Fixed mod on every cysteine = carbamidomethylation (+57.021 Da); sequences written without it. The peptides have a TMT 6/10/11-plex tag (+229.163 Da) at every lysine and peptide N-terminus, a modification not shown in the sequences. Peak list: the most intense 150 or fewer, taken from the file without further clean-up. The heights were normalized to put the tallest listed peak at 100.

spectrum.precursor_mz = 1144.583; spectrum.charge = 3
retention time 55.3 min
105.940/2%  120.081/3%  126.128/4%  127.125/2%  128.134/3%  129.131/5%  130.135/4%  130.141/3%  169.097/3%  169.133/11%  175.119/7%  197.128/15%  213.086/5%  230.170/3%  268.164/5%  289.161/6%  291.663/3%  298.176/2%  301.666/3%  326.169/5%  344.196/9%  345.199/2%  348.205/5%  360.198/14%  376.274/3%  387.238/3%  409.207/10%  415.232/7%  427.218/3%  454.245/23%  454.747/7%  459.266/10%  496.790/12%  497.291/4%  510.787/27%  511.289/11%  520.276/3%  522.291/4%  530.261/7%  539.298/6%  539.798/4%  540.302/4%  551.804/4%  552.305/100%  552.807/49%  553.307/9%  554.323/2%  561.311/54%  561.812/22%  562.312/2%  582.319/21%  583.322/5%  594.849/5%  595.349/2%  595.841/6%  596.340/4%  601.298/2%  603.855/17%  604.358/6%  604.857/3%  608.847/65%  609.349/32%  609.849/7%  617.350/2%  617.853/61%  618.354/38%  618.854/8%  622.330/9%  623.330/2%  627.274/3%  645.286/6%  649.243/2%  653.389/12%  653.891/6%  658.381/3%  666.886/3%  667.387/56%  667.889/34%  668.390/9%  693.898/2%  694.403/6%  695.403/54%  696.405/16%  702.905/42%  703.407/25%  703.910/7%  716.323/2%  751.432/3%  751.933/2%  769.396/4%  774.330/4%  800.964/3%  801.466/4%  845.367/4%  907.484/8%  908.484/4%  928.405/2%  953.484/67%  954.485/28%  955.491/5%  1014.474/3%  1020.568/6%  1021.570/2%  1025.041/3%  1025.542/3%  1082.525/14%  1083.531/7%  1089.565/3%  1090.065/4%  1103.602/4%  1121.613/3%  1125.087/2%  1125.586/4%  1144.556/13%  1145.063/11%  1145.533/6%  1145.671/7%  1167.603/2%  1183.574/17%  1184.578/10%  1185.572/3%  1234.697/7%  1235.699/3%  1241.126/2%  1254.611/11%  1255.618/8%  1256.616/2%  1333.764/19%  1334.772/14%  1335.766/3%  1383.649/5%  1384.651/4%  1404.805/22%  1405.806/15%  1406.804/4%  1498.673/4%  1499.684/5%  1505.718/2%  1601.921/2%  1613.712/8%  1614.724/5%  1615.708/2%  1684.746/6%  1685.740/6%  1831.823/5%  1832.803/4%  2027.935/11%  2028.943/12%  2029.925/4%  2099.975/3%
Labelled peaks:
* 175.119 = y1
* 289.161 = y2
* 360.198 = y3
* 459.266 = y4
* 622.330 = y5
* 769.396 = y6
* 953.484 = y8
* 1082.525 = y9
* 1183.574 = y10
* 1254.611 = y11
* 1383.649 = y12
* 1498.673 = y13
* 1613.712 = y14
* 1684.746 = y15
* 1831.823 = y16
* 2027.935 = y18
* 1014.474 = y18++
* 582.319 = b4
* 291.663 = b4++
* 695.403 = b5
* 348.205 = b5++
* 907.484 = b7
* 454.245 = b7++
* 1020.568 = b8
* 510.787 = b8++
* 1121.613 = b9
* 561.311 = b9++
* 1234.697 = b10
* 617.853 = b10++
* 1333.764 = b11
* 667.387 = b11++
* 1404.805 = b12
* 702.905 = b12++
* 751.432 = b13++
* 800.964 = b14++
* 1025.041 = b18++
* 1089.565 = b19++
* 1125.087 = b20++
* 1103.602 = b9-H2O
* 552.305 = b9-H2O++
* 608.847 = b10-H2O++
* 658.381 = b11-H2O++
* 693.898 = b12-H2O++
* 554.323 = a4
* 169.097 = int(AP)
* 169.133 = int(PV-CO)
* 197.128 = int(PV)
* 213.086 = int(PD)
* 268.164 = int(VAP)
* 326.169 = int(LPD)
* 344.196 = int(PVF)
* 415.232 = int(APVF)
* 427.218 = int(PDIT)
* 530.261 = int(PVFAD)
* 540.302 = int(PDITL)
* 645.286 = int(PVFADD)
* 120.081 = Imm-F
* 230.170 = tag ion
* 126.128 = reporter ion
* 127.125 = reporter ion
* 128.134 = reporter ion
* 129.131 = reporter ion
* 130.135 = reporter ion
* 130.141 = reporter ion
* 345.199 = int(PVF) M+1
* 454.747 = b7++ M+1
* 511.289 = b8++ M+1
* 552.807 = b9-H2O++ M+1
* 553.307 = b9-H2O++ M+2
* 561.812 = b9++ M+1
* 562.312 = b9++ M+2
* 583.322 = b4 M+1
* 609.349 = b10-H2O++ M+1
* 609.849 = b10-H2O++ M+2
* 618.354 = b10++ M+1
* 618.854 = b10++ M+2
* 623.330 = y5 M+1
* 667.889 = b11++ M+1
* 668.390 = b11++ M+2
* 696.405 = b5 M+1
* 703.407 = b12++ M+1
* 703.910 = b12++ M+2
* 751.933 = b13++ M+1
* 801.466 = b14++ M+1
* 908.484 = b7 M+1
* 954.485 = y8 M+1
* 955.491 = y8 M+2
* 1021.570 = b8 M+1
* 1025.542 = b18++ M+1
* 1083.531 = y9 M+1
* 1090.065 = b19++ M+1
* 1125.586 = b20++ M+1
* 1184.578 = y10 M+1
* 1185.572 = y10 M+2
* 1235.699 = b10 M+1
* 1255.618 = y11 M+1
* 1256.616 = y11 M+2
* 1334.772 = b11 M+1
* 1335.766 = b11 M+2
* 1384.651 = y12 M+1
* 1405.806 = b12 M+1
* 1406.804 = b12 M+2
* 1499.684 = y13 M+1
* 1614.724 = y14 M+1
* 1685.740 = y15 M+1
* 2028.943 = y18 M+1
Putative IDs: {"GGTHLPDITLVAPVFADDEATEPSFYVANR": "99%"}
Calculated monoisotopic mass: 3430.7248 Da; Share of listed intensity explained: 86%; Cleavages seen: 24 of 29; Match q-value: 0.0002; Neutral mass: 3430.727 Da; Order not fixed by the main ion series: G1-H4, P6-D7, P23-S24

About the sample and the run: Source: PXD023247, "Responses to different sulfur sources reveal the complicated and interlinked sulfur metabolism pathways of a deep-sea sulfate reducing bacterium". Sample origin: Oceanidesulfovibrio marinus. Experimental condition: run type: fraction series; strain: CS1; material: cells. Proteins were subjected to digestion with trypsin. Acquired on Q Exactive Plus with HCD.